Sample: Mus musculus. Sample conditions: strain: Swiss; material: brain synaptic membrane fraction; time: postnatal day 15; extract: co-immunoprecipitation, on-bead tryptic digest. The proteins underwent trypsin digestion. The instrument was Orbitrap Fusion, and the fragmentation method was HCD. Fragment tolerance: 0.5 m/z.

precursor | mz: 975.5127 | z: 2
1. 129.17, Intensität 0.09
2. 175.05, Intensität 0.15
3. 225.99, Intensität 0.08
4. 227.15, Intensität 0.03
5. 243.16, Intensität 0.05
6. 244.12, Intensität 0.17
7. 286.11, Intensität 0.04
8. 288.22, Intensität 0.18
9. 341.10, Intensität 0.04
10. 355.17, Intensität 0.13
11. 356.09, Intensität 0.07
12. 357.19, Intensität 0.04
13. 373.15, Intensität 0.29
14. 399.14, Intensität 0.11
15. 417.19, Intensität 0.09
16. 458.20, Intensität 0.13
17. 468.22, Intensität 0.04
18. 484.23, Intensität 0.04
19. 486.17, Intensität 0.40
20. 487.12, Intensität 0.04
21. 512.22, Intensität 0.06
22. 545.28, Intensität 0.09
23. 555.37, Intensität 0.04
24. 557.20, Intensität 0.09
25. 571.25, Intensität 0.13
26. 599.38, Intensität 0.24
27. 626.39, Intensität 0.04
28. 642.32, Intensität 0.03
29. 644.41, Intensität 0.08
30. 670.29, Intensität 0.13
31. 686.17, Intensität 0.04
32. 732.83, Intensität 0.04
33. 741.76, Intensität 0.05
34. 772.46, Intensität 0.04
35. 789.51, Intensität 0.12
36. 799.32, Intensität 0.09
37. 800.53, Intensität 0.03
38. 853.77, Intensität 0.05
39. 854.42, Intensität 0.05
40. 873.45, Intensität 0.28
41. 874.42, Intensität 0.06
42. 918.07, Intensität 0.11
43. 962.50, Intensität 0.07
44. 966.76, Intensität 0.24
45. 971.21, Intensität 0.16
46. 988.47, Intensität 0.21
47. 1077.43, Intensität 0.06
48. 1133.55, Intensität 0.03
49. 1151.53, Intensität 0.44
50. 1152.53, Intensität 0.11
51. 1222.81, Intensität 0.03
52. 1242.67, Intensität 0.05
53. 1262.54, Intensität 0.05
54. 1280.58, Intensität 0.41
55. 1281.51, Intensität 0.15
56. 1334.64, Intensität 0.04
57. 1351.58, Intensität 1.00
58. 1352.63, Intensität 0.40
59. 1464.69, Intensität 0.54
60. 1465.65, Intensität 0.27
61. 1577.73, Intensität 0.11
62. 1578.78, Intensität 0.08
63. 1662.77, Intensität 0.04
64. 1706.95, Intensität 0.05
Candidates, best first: {"DKEIIAEYDTQVKEIR": "99%"}
Modified residues: none | Theoretical neutral mass: 1949.0106 Da | Intensity explained: 88% | Cleavages seen: 15 of 15 | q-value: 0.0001 | Precursor neutral mass: 1949.011 Da
Fragment ions:
y1 175.05
b2-H2O 225.99
b2 244.12
y2 288.22
b3-H2O 355.17
b3 373.15
y3-H2O 399.14
y3 417.19
a4 458.20
b4-H2O 468.22
b4 486.17
b4 13C 487.12
y4 545.28
a5 571.25
b5 599.38
y5-H2O 626.39
a6 642.32
y5 644.41
b6 670.29
y12++ 732.83
y6 772.46
y13++ 789.51
b7 799.32
y14++ 853.77
y7 873.45
y7 13C 874.42
y15++ 918.07
b8 962.50
precursor-H2O++ 966.76
y8 988.47
b9 1077.43
y9-H2O 1133.55
y9 1151.53
y9 13C 1152.53
y10-H2O 1262.54
y10 1280.58
y10 13C 1281.51
y11-NH3 1334.64
y11 1351.58
y11 13C 1352.63
y12 1464.69
y12 13C 1465.65
y13 1577.73
y13 13C 1578.78
b14 1662.77
y14 1706.95